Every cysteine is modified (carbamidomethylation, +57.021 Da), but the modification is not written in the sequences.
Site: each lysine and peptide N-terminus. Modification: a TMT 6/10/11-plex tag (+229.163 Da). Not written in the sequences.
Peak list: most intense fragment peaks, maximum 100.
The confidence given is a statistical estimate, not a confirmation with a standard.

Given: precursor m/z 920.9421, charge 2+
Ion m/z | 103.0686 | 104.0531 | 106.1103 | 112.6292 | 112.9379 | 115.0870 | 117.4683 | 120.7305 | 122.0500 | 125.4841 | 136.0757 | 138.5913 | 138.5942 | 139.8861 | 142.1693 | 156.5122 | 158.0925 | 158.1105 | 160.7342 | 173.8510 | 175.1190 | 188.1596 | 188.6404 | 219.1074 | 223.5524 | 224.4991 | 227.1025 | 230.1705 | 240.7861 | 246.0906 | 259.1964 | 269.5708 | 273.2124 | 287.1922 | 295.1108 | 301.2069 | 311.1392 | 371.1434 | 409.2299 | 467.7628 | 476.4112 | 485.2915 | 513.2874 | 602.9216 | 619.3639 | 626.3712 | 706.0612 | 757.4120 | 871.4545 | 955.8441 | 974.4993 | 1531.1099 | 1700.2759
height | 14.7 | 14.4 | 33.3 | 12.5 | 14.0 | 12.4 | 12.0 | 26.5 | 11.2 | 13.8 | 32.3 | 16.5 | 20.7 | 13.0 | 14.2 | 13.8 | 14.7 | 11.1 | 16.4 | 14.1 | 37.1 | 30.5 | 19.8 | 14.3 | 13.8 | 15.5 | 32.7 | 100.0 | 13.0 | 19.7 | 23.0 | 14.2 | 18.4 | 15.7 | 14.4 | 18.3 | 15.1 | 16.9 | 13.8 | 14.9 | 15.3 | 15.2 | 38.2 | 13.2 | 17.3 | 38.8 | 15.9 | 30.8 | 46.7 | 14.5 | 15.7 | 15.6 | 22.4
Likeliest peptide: GPELMNMYVGESER, high, 90%
Mods: only the fixed ones
Chemical formula: C75[13C]4H126N19[15N]O26S2
Theoretical neutral mass: 1839.8698 Da
Matched intensity: 37%
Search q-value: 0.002
Source protein: Smallminded, isoform A (smid, Q9VS62)
Position in protein: 729-742
Taxon: Drosophila melanogaster
Neutral mass: 1839.870 Da
Order taken from the database: P2-E3, M7-E13
Fragment ions:
ion	m/z
y1 +R	175.1190
b1 +G	287.1922
b3 +PE	513.2874
b4 +L	626.3712
b5 +M	757.4120
b6 +N	871.4545
y1-NH3	158.0925
a1	259.1964
a3	485.2915
imm. M	104.0531
imm. Y	136.0757
intact tag	230.1705

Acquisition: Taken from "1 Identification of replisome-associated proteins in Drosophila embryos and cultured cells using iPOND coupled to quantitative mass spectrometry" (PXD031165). Biological source: Drosophila melanogaster. iPOND (isolation of proteins on nascent DNA) coupled to TMT quantitative proteomics was used to identify replication fork-associated proteins in post-MZT Drosophila embryos and cultured S2 cells. EdU pulse-labelled samples were compared with thymidine chase controls across biological replicates multiplexed in one TMT experiment per system. Recorded for this sample: material: whole embryos; time: 3-5 h after egg laying (post-MZT); extract: iPOND streptavidin pull-down of EdU-labelled nascent chromatin; multiplexed conditions: EdU pulse and thymidine chase replicates. Digestion was done with trypsin. Fragmentation mode: HCD.